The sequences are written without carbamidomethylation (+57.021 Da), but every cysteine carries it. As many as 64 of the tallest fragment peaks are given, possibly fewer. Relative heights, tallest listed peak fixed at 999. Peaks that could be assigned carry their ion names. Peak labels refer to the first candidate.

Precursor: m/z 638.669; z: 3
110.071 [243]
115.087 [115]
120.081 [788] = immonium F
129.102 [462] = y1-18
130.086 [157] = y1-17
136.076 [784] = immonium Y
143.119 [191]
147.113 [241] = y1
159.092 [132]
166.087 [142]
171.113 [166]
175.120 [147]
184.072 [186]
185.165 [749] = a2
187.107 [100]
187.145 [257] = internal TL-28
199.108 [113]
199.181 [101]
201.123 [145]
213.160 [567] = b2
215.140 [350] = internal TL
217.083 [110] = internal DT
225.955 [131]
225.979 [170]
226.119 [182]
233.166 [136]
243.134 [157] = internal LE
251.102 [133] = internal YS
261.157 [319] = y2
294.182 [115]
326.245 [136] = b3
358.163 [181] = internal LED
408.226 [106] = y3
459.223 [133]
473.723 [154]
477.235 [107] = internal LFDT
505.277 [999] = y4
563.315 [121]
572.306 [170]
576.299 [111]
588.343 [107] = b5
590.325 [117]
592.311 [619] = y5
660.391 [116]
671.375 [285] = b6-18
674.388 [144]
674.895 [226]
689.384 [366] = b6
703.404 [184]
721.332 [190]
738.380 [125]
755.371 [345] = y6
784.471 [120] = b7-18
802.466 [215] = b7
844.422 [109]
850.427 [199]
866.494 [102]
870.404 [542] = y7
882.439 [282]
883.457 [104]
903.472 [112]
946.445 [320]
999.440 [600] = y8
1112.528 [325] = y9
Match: IVLFDTLLEDYSPFNK
How sure: 0.99
Also possible: none found
Formula: C91H136N18O27; Theoretical neutral mass: 1912.9822 Da; Cleavages seen: 13 of 15; Residues the ladder does not order: I1-V2, F4-D5

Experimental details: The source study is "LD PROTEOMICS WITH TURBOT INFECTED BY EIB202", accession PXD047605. Taxon: Scophthalmus maximus. The sample: material: liver lipid droplets; time: 48 hours post-injection; treatment: PBS injection (control). Proteins were proteolysed with trypsin. Fragment spectra were generated by HCD and measured on Q Exactive HF.